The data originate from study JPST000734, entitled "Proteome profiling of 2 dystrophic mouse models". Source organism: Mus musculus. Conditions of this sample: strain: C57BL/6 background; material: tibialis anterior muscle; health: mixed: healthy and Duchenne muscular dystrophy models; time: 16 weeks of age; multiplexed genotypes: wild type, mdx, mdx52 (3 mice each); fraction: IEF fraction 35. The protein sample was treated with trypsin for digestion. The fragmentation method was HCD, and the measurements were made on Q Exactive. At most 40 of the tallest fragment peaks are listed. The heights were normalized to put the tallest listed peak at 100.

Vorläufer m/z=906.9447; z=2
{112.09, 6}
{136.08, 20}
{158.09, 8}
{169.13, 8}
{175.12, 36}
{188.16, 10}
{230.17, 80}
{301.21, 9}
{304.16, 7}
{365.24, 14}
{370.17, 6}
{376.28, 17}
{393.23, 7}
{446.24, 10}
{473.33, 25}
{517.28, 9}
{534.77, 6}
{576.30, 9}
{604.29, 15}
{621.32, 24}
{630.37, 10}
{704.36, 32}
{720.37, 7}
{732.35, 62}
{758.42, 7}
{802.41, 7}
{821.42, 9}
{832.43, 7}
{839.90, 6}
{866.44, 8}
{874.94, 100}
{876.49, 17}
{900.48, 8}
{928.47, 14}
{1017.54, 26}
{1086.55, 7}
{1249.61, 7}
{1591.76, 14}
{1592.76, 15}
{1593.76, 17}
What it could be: {"(+229.16)-YD(-18.01)GGQPVTGYLM(+15.99)ER": 0.85}
Modified residues: a TMT 6/10/11-plex tag on the N-terminus, dehydration on D2 and oxidation on M12
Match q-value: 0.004
Source protein: Myosin-binding protein C, fast-type (Mybpc2, Q5XKE0)
Location: 659-672
Protein's organism: Mus musculus
Order not shown by the fragments: D2-G4, P6-V7, T8-G9, L11-M12
Assigned peaks:
175.12	y_1
304.16	y_2
393.23	b_1
604.29	b_4
732.35	b_5
928.47	b_7
1086.55	b_9
1249.61	b_10
158.09	y_1-17
720.37	y_6-64
821.42	y_7-64
1017.54	y_9-64
365.24	a_1
576.30	a_4
704.36	a_5
900.48	a_7
874.94	p-64^2
112.09	imm(R-17)
136.08	imm(Y)
230.17	tag ion